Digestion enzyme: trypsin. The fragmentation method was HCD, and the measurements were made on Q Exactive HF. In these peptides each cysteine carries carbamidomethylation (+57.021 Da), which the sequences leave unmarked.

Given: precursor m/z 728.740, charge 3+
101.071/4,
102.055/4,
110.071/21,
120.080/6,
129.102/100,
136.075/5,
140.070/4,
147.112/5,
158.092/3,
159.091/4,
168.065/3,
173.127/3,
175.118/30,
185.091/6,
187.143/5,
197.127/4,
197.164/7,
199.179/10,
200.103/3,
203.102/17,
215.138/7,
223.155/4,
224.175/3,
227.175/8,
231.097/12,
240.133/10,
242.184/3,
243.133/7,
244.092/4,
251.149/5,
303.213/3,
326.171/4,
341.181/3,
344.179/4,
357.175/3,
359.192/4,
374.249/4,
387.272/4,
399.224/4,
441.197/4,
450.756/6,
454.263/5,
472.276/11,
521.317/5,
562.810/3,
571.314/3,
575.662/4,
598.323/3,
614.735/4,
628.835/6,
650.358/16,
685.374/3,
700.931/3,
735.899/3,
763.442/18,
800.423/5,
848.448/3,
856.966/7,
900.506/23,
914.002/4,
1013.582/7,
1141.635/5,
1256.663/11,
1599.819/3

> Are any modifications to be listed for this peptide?
Negative.

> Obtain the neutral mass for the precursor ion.
Evaluating 3 × (m/z − 1.00728) gives 2183.198 Da.

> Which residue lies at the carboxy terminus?
Arginine, R.

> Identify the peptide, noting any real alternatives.
TEKLLETIDQLHLEFAKR
Confidence in the match: 0.99

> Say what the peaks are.
175.118 = y1, 900.506 = y7, 110.071 = imm(H), 763.442 = y6, 203.102 = a2, 650.358 = y5, 231.097 = b2, 1256.663 = y10, 472.276 = b4, 199.179 = internal LL-CO, 227.175 = internal LL, 1013.582 = y8, 215.138 = internal TI, 856.966 = y14 2+, 243.133 = internal LE, 450.756 = y7 2+, 628.835 = y10 2+, 120.080 = imm(F), 187.143 = internal TI-CO, 521.317 = y4, 251.149 = internal LH, 800.423 = y13 2+, 1141.635 = y9, 454.263 = b4-H2O, 101.071 = imm(Q), 359.192 = b3, 374.249 = y3, 244.092 = internal DQ, 344.179 = internal LET, 197.127 = internal TI-H2O, 326.171 = internal LET-H2O, 223.155 = internal LH-CO, 102.055 = imm(E), 399.224 = b7-H2O 2+, 685.374 = y11 2+, 242.184 = internal KL, 341.181 = b3-H2O, 357.175 = internal IDQ, 158.092 = y1-NH3, 571.314 = y9 2+, 735.899 = y12 2+, 303.213 = y2, 848.448 = y14-NH3 2+, 1599.819 = y13, 562.810 = y9-NH3 2+